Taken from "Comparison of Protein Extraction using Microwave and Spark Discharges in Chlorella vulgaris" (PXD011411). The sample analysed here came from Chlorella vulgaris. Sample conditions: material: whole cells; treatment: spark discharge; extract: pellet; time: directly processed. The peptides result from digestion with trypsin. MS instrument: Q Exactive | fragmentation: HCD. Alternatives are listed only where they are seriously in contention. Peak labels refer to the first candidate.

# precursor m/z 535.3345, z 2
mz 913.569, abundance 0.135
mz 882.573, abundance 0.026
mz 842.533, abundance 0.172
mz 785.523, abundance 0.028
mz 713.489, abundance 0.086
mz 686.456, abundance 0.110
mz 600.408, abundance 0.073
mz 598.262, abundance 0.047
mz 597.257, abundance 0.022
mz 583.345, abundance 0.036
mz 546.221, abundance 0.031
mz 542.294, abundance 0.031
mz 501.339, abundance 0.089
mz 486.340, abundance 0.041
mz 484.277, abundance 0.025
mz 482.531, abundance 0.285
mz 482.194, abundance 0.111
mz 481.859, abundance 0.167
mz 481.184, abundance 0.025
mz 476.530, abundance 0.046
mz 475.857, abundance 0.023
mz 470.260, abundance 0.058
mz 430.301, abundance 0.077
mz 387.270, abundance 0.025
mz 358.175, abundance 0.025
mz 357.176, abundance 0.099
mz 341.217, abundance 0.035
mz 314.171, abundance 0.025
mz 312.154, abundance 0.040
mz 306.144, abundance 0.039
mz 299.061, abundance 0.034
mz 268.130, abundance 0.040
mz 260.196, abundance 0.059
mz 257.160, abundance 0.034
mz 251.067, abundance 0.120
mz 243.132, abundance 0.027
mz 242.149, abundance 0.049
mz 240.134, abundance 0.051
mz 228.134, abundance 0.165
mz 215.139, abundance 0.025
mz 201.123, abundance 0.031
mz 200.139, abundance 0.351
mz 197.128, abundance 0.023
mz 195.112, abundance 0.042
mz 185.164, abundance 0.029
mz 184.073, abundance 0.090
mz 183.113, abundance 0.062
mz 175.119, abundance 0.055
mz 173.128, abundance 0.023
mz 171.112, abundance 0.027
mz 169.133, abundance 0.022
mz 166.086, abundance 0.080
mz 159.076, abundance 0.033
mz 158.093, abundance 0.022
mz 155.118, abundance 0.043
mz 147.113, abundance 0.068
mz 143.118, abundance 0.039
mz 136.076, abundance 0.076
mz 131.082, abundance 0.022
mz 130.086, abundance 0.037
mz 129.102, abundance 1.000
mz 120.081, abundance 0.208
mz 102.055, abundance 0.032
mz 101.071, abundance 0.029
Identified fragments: a1 129.10, a2 200.14, y8 842.53, b2 228.13, y9 913.57, b3 357.18, y5 501.34, y7 713.49, y4 430.30, y6 600.41, y1 147.11, y2 260.20, b4 470.26, int(AGI) 242.15, int(VA-CO) 143.12, y1-NH3 130.09, int(LVAG) 341.22, immonium E 102.06, int(VA) 171.11, int(EL) 243.13, int(EL-CO) 215.14, int(AEL) 314.17
Putative peptide: [Carbamidomethyl]-VAELVAGILK, 0.85 or something unlisted, 0.15
Calculated monoisotopic mass: 1068.6543 Da; Precursor error: +0.1 ppm; Matched intensity: 54%; Backbone bonds with an ion: 8 of 9; Protein's organism: Chlorella vulgaris; Order taken from the database: G7-I8